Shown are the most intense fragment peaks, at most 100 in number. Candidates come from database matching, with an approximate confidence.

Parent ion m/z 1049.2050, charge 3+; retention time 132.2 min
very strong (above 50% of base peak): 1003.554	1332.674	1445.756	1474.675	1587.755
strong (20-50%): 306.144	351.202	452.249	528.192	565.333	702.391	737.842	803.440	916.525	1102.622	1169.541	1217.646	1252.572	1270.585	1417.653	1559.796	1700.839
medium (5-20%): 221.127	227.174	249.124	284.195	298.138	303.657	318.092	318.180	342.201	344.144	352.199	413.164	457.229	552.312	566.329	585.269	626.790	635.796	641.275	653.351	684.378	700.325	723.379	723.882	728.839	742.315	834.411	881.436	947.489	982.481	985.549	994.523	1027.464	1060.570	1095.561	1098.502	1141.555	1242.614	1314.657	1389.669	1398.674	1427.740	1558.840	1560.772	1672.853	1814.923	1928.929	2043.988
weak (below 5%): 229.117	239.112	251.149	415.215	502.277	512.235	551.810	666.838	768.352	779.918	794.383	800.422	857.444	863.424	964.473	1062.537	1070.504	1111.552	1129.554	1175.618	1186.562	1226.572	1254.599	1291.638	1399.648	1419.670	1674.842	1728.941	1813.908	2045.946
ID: [-17.0265]-QVSDDLTERAATFGLILDDVSLTHLTFGK
Confidence in the match: high
Modified residues: cyclisation to pyroglutamate on the N-terminus
Elemental formula: C140H221N35O47
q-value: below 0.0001
Protein: Prohibitin 1 (PHB1, P35232)
Residues the ladder does not order: Q1-S3, E8-R9, F27-K29
Interpreted peaks:
int TF-CO	221.127
int LI	227.174
int DL	229.117
int TH	239.112
int TF	249.124
int HL	251.149
int GLI	284.195
b3	298.138
int TFG	306.144
int SDD	318.092
int FGL	318.180
int ILD	342.201
int DDL	344.144
y3	351.202
int LTH	352.199
b4	413.164
int DVSL	415.215
y4	452.249
int ILDD	457.229
y9²⁺	502.277
b5	528.192
y10²⁺	551.810
y5	565.333
b11²⁺	585.269
b12-H2O²⁺	626.790
b12²⁺	635.796
b6	641.275
y12²⁺	666.838
y6-H2O	684.378
b13-H2O²⁺	700.325
y6	702.391
y13²⁺	723.379
y13²⁺+i	723.882
b14-H2O²⁺	728.839
b14²⁺	737.842
b7	742.315
y14²⁺	779.918
b15²⁺	794.383
y7	803.440
y8	916.525
y9-H2O	985.549
y9	1003.554
b9	1027.464
a10	1070.504
b10	1098.502
y10	1102.622
b11	1169.541
y11	1217.646
b12-H2O	1252.572
b12	1270.585
y12-H2O	1314.657
y12	1332.674
b13-H2O	1399.648
b13	1417.653
y13-H2O	1427.740
y13	1445.756
b14	1474.675
y14	1558.840
b15	1587.755
a16	1672.853
b16	1700.839
y16	1728.941
b17	1813.908
b17+i	1814.923
b18	1928.929
b19	2043.988

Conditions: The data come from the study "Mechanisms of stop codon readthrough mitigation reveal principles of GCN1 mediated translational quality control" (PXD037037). Organisms in this study: Caenorhabditis elegans and Homo sapiens. Cleaved with trypsin. How were the spectra acquired? On Q Exactive HF, using HCD.